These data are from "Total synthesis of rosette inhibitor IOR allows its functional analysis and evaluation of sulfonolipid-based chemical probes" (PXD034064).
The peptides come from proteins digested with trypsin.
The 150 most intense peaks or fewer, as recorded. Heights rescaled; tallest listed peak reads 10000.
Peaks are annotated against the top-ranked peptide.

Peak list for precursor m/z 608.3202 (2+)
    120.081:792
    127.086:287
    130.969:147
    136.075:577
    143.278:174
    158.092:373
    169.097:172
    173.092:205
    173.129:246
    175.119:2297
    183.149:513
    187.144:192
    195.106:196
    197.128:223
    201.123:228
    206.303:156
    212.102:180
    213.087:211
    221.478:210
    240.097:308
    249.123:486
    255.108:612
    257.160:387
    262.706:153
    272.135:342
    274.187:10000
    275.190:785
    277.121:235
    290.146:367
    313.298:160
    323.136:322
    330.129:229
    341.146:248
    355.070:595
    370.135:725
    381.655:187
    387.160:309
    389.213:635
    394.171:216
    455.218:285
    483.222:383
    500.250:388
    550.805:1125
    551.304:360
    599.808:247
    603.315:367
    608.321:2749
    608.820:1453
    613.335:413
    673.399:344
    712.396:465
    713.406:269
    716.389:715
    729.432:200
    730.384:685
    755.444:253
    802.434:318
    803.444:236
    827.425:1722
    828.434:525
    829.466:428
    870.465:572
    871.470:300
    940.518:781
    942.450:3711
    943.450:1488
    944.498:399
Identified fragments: {"158.092": "y1-NH3", "175.119": "y1", "255.108": "b2-NH3", "257.160": "y2-NH3", "272.135": "b2", "274.187": "y2", "275.190": "y2 M+1", "330.129": "int(VDD)", "370.135": "b3-NH3", "387.160": "b3", "389.213": "y3", "483.222": "b4-NH3", "500.250": "b4", "550.805": "y9 2+", "551.304": "y9 2+ M+1", "599.808": "parent-NH3 2+", "603.315": "y5", "608.321": "parent 2+", "608.820": "parent 2+ M+1", "613.335": "b5", "712.396": "b6", "716.389": "y6", "827.425": "b7", "828.434": "b7 M+1", "942.450": "b8", "943.450": "b8 M+1", "944.498": "y8"}
Proposed peptide: DRDIIVDDVR
Certainty: 99%
Mods: none | Calculated monoisotopic mass: 1214.6255 Da | Bond coverage: 9 of 9 | Species: Salpingoeca rosetta